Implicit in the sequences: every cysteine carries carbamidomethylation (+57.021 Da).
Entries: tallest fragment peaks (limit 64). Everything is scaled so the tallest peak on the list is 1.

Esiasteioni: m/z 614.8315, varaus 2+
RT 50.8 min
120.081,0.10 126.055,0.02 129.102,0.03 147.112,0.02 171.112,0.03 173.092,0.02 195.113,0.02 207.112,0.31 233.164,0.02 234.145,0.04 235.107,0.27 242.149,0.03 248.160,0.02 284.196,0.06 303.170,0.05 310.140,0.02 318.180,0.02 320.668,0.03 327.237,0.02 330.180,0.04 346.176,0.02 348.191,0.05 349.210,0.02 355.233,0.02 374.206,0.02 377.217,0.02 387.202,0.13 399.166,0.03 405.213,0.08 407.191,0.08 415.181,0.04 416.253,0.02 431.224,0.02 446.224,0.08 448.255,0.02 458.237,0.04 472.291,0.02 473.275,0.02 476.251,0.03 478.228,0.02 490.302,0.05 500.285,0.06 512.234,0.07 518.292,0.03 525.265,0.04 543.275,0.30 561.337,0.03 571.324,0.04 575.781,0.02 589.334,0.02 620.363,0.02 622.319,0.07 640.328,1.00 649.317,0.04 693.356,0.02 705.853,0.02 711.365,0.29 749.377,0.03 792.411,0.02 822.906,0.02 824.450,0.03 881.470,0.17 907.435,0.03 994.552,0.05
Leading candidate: SFLGLAPPPDSK [0.99]
Molecular formula: C57H89N13O17
Calculated mass: 1227.6499 Da
Mass error: -1.2 ppm
Cleavages seen: 9 of 11
From protein: SH3 domain-binding glutamic acid-rich protein (SH3BGR, P55822)
Protein's organism: Homo sapiens
Stretches of unproven order: S1-F2, P9-D10
Interpreted peaks: 147.112: y1, 234.145: y2, 446.224: y4, 543.275: y5, 640.328: y6, 320.668: y6 2+, 711.365: y7, 824.450: y8, 881.470: y9, 994.552: y10, 235.107: b2, 348.191: b3, 405.213: b4, 518.292: b5, 589.334: b6, 129.102: y1-H2O, 525.265: y5-H2O, 622.319: y6-H2O, 693.356: y7-H2O, 330.180: b3-H2O, 387.202: b4-H2O, 500.285: b5-H2O, 207.112: a2, 377.217: a4, 490.302: a5, 561.337: a6, 171.112: internal-LG, 195.113: internal-PP, 242.149: internal-GLA, 284.196: internal-LGL, 310.140: internal-PPD, 318.180: internal-FLG, 355.233: internal-LGLA, 407.191: internal-PPPD, 120.081: Imm-F

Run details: The biological source of the sample is Homo sapiens. Fragmentation mode: HCD.